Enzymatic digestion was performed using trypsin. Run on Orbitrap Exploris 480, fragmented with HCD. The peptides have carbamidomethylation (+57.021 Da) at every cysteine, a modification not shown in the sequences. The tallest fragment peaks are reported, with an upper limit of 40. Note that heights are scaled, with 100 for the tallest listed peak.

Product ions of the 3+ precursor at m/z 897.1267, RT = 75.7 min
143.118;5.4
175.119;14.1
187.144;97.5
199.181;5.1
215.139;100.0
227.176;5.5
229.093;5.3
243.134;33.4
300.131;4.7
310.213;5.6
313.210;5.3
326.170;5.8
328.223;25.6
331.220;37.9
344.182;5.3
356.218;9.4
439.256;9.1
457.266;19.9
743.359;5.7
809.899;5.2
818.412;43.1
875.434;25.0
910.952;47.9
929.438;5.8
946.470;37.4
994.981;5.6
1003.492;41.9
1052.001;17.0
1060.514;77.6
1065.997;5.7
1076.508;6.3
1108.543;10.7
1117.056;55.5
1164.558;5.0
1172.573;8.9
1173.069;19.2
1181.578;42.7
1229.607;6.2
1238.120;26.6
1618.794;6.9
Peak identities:
175.12  y1
331.22  y2
946.47  y7
818.41  y13 2+
875.43  y14 2+
910.95  y15 2+
1003.49  y17 2+
1060.51  y18 2+
1117.06  y19 2+
1181.58  y20 2+
1238.12  y21 2+
215.14  b2
328.22  b3
457.27  b4
313.21  y2-H2O
743.36  y6-NH3
929.44  y7-NH3
1076.51  y8-NH3
1618.79  y13-NH3
809.90  y13-NH3 2+
994.98  y17-NH3 2+
1052.00  y18-NH3 2+
1108.54  y19-NH3 2+
1172.57  y20-H2O 2+
1173.07  y20-NH3 2+
1229.61  y21-NH3 2+
310.21  b3-H2O
439.26  b4-H2O
187.14  a2
199.18  internal LL-CO
227.18  internal LL
229.09  internal NN
243.13  internal LE
300.13  internal NNA
356.22  internal LLE
Possible identities: {"TLLELNNAANPAFNLFWAGWDRR": "99%"}
Modifications: none | Precursor error: +0.8 ppm | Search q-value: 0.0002 | From protein: Protease 1 (P15636) | Species: Achromobacter lyticus | Observed mass: 2688.358 Da | Termini: one end was not made by the enzyme